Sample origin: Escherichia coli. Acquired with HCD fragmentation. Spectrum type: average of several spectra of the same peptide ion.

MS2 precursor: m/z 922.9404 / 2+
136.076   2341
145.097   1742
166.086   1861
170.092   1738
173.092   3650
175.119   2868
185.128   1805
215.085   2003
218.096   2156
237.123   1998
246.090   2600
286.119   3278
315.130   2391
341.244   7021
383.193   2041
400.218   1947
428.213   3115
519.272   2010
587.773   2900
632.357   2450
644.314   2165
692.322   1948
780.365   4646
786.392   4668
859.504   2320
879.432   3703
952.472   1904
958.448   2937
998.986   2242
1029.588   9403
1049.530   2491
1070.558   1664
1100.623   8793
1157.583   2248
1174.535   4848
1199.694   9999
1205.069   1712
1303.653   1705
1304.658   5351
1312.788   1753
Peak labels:
y1	166.09
y2	237.12
b2	185.13
b9	958.45
b11-H2O	1174.54
Candidates: {"LAQTNSEDVFSLAMTAF": "90%"}
Mods: none | Elemental formula: C81H125N19O28S | Protein: Tail-specific protease (prc, P23865) | Position in protein: 202-218